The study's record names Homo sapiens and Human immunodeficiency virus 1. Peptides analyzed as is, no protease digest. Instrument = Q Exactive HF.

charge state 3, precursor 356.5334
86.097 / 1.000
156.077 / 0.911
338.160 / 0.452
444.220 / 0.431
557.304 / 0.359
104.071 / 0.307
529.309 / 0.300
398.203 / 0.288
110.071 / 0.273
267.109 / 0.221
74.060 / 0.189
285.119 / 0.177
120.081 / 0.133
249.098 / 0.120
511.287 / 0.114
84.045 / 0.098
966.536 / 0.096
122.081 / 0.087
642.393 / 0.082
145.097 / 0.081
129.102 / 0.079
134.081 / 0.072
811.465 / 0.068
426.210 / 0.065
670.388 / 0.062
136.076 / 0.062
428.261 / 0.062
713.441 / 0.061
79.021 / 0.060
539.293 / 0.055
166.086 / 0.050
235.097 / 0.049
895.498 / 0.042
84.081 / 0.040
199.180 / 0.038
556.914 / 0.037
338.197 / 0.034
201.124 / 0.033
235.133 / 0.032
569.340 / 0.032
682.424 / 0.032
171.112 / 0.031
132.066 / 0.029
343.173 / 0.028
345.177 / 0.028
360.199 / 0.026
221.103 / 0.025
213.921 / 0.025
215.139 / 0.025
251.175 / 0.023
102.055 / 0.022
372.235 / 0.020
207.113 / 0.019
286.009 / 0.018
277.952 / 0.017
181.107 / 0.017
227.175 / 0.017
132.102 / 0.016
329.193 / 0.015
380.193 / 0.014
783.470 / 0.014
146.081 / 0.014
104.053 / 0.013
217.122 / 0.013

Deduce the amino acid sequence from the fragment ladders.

In neutral form, the 3+ precursor at m/z 356.5334 has a mass of 1066.578 Da.

y ions: C-terminus first, starting mass water plus a proton (19.018):
y1 156.077: +137.059 = H
y2 285.119: +129.042 = E
y3 398.203: +113.084 = L/I
y4 511.287: +113.084 = L/I
y? 895.498: +384.211 = residues left unassigned
y? 966.536: +71.038 = A
MH+ - last y ion: 101.05 = T

b series (read from the N-terminus; start 1.007, a proton):
b? 329.193: +328.186 = residues left unassigned
b? 444.220: +115.027 = D
b? 557.304: +113.084 = L/I
b? 670.388: +113.084 = L/I
b? 783.470: +113.082 = L/I
Going from the last b ion to the whole peptide (MH+ minus water): 266.11 = a gap that could be E + H

The complement of y 895.498 lies 156.10 from b 329.193: R

The spectrum is assigned to TARDILIEH, calculated mass 1066.577 Da. These steps cannot tell L from I.

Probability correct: 99%
Fragment ions: 74.060 = a1, 84.045 = imm(E-H2O), 86.097 = imm(L/I), 102.055 = imm(E), 110.071 = imm(H), 145.097 = a2, 156.077 = y1, 199.180 = int IL-CO, 227.175 = int IL, 267.109 = y2-H2O, 285.119 = y2, 329.193 = b3, 343.173 = int ARD, 380.193 = y3-H2O, 398.203 = y3, 426.210 = b4-H2O, 444.220 = b4, 511.287 = y4, 529.309 = a5, 539.293 = b5-H2O, 557.304 = b5, 642.393 = a6, 670.388 = b6, 783.470 = b7, 895.498 = y7, 966.536 = y8